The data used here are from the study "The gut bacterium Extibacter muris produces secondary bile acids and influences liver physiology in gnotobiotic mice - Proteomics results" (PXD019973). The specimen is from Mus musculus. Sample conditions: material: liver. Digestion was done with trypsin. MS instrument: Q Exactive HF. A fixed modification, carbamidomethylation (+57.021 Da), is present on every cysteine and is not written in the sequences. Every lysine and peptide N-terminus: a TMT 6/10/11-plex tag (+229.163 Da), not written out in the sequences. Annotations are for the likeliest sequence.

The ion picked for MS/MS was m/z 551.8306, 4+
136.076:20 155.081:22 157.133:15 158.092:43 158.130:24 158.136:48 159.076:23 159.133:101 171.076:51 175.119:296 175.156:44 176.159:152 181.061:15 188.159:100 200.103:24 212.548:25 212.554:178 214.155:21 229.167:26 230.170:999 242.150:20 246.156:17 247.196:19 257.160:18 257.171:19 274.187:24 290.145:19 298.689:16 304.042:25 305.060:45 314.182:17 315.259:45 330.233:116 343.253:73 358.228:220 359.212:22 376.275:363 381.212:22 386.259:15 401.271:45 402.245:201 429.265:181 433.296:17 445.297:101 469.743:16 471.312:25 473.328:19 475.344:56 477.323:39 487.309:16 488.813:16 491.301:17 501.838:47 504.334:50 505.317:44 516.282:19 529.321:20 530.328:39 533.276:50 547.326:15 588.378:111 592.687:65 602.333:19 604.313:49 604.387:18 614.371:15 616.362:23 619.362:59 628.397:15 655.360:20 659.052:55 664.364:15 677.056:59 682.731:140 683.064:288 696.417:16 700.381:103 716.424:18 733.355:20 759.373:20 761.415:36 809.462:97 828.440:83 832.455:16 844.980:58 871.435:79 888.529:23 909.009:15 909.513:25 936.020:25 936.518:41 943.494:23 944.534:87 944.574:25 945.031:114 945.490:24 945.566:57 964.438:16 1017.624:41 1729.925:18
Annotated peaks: {"376.28": "y1", "505.32": "y2", "619.36": "y3", "488.81": "y4++", "445.30": "y5+++", "888.53": "y9++", "592.69": "y9+++", "616.36": "y10+++", "358.23": "b1", "429.27": "b2", "655.36": "b4", "871.44": "b6", "529.32": "b8+++", "487.31": "y2-H2O", "602.33": "y3-NH3", "330.23": "a1", "401.27": "a2", "547.33": "prec-H2O++++", "230.17": "intact tag"}
Best match: QAPETDKKNEK [99%]
PTMs: only the fixed ones; Theoretical neutral mass: 2203.2984 Da; Mass error: -2.3 ppm; Cleavages seen: 8 of 10; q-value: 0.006
Apparently also in the isolation window: IQNDAGVR (2+), giving y1 175.12, y2 274.19, y4 402.25, b2 471.31, b4 700.38, y7 759.37, b6 828.44